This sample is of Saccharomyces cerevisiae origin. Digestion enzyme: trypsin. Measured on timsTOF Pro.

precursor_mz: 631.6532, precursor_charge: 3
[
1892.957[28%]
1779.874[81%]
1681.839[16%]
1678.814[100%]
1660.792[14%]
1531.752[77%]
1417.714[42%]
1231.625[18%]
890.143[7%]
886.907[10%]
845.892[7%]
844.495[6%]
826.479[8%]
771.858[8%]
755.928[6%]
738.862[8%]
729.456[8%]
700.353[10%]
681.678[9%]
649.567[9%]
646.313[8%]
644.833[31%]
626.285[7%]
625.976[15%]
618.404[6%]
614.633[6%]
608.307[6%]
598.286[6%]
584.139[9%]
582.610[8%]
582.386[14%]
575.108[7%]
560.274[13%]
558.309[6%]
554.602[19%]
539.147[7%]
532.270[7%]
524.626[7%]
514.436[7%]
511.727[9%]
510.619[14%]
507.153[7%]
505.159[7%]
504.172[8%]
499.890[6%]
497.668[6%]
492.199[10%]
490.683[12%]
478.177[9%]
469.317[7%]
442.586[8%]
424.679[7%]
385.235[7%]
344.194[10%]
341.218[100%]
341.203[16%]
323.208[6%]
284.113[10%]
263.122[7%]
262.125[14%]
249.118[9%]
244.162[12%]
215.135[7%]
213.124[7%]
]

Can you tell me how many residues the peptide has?
Its length is 16 residues.

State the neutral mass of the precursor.
(m/z − 1.00728) × 3 = 1891.938 Da.

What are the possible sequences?
ITFNEGSDWNFLKPPK, probability 99%

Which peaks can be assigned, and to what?
244.162 -> y2 +PK, 341.218 -> y3 +P, 469.317 -> y4 +K, 582.386 -> y5 +L, 729.456 -> y6 +F, 1231.625 -> y10, 644.833 -> y11++ +G, 1417.714 -> y12 +E, 1531.752 -> y13 +N, 1678.814 -> y14 +F, 560.274 -> y14+++, 1779.874 -> y15 +T, 215.135 -> b2 +IT, 323.208 -> y3-H2O, 826.479 -> y7-NH3, 700.353 -> y12-H2O++, 1660.792 -> y14-H2O, 344.194 -> b3-H2O, 625.976 -> p-NH3+++